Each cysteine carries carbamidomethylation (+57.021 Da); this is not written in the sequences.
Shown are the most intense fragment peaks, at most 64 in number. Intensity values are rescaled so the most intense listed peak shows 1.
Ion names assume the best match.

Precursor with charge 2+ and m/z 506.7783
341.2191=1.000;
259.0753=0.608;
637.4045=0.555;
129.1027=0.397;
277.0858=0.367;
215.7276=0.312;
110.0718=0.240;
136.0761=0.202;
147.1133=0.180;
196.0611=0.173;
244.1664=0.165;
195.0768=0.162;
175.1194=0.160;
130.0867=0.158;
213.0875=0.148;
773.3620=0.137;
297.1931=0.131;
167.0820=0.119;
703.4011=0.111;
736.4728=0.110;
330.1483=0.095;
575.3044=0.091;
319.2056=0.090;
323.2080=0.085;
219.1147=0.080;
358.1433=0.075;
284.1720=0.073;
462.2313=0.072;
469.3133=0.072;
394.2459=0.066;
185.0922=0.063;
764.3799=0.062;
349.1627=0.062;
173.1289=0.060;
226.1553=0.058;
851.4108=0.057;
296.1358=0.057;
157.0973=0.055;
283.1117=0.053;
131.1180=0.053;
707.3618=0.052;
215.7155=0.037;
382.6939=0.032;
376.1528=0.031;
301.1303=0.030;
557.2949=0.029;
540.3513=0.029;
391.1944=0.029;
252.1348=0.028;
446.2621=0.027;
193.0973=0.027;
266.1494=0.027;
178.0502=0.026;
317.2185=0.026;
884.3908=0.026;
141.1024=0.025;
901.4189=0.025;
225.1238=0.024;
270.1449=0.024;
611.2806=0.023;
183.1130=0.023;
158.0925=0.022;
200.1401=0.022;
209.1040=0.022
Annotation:
y1 +K 147.1133
y2 +P 244.1664
y3 +P 341.2191
y4 +K 469.3133
y5 +A 540.3513
y6 +P 637.4045
y6++ 319.2056
y7 +V 736.4728
b2 +EM(ox) 277.0858
b3 +V 376.1528
y1-H2O 129.1027
y1-NH3 130.0867
y2-H2O 226.1553
y3-H2O 323.2080
b2-CH4SO 213.0875
b2-H2O 259.0753
b3-H2O 358.1433
int. AK 200.1401
int. PAK 297.1931
int. PAKP 394.2459
Potential peptides: {"EM(ox)VPAKPPK": 0.99}
Mods: oxidation on M2; Elemental formula: C45H77N11O13S; Monoisotopic mass: 1011.5423 Da; Source protein: 2-hydroxyacyl-CoA lyase 2 (ILVBL, A1L0T0); Species: Homo sapiens; Neutral mass: 1011.542 Da; Order not shown by the fragments: E1-M2
Likely also present: M(ox)YKEEGLK, 2+, precursor 507.25. Ions: y3 317.2185, y4 446.2621, y5 575.3044, y6 703.4011

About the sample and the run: Experimental condition: material: SDS-PAGE gel band of immunoprecipitate; treatment: immunoprecipitation with monoclonal antibody; extract: antibody pull-down, in-gel digest. The proteins were cleaved with trypsin. Fragmentation was carried out by HCD.